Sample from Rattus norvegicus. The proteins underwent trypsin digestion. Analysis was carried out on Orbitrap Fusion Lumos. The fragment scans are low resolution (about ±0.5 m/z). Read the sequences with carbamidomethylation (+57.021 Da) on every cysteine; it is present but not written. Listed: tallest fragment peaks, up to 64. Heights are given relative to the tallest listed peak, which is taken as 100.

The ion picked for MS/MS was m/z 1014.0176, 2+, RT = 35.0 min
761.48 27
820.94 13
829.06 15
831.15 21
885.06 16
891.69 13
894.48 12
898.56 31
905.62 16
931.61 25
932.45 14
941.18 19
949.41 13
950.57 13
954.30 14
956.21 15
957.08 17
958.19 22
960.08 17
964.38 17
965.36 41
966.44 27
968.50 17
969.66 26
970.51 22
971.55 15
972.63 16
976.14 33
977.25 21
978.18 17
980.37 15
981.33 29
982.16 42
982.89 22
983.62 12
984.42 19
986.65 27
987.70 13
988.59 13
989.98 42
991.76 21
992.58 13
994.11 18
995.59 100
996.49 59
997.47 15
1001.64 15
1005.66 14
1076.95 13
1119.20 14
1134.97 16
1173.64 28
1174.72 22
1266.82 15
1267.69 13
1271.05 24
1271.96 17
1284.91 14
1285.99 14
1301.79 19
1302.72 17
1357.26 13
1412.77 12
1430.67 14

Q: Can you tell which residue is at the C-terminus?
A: K = lysine.

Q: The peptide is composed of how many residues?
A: The peptide is 17 residues long.

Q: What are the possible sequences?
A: LQENLQQFQHSTNQLAK
Probability correct: 99%

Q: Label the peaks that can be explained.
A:
y7: 761.48
y8: 898.56
b8-H2O: 983.62
b8: 1001.64
y10: 1173.64
y10 M+1: 1174.72
b10: 1266.82
b10 M+1: 1267.69
y11: 1301.79
y11 M+1: 1302.72

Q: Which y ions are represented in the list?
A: y7, y8, y10 and y11.

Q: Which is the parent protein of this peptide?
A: Syntaxin-12 (Stx12, G3V7P1), residues 59 to 75.

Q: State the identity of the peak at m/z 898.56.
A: At m/z 898.56 the ion is y8, which denotes the last 8 residues (HSTNQLAK), charge 1+.

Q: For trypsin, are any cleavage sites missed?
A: None.